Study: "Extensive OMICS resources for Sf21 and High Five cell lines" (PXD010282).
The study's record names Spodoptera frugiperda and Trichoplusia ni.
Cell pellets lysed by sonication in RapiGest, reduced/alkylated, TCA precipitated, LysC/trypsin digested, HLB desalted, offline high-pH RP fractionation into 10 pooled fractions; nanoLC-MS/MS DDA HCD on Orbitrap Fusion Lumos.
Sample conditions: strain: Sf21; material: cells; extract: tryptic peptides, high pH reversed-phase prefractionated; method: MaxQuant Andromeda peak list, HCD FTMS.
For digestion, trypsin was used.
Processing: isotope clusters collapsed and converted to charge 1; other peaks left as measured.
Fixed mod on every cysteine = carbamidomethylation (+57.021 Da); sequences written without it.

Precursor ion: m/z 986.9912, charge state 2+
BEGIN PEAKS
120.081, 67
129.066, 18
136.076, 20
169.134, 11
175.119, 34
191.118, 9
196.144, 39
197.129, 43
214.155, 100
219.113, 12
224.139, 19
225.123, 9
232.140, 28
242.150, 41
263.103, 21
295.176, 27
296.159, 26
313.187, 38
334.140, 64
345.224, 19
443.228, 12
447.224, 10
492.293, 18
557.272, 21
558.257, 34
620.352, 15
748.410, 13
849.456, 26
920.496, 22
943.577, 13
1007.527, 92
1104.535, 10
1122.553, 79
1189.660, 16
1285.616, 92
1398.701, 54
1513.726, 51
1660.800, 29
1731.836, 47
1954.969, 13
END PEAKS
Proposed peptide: QIAFDLYDSATQQFLGR
Confidence: 99%
Monoisotopic mass: 1971.9690 Da; Matched intensity: 88%; Bond coverage: 15 of 16; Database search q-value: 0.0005; Protein match: 26S proteasome non-ATPase regulatory subunit 1 (LOC118267453, A0A2H1W0Q6); Position in protein: 248-264; Neutral mass: 1971.968 Da; Residues the ladder does not order: Q1-I2
Peak identities: 120.081 is imm. F, 136.076 is imm. Y, 175.119 is y1, 191.118 is int AF-CO, 214.155 is a2, 219.113 is int AF, 224.139 is b2-H2O, 225.123 is b2-NH3, 232.140 is y2, 242.150 is b2, 263.103 is int FD, 295.176 is b3-H2O, 296.159 is b3-NH3, 313.187 is b3, 334.140 is int AFD, 345.224 is y3, 443.228 is b4-NH3, 447.224 is int IAFD, 492.293 is y4, 557.272 is b5-H2O, 558.257 is b5-NH3, 620.352 is y5, 748.410 is y6, 849.456 is y7, 920.496 is y8, 1007.527 is y9, 1104.535 is y10-H2O, 1122.553 is y10, 1285.616 is y11, 1398.701 is y12, 1513.726 is y13, 1660.800 is y14, 1731.836 is y15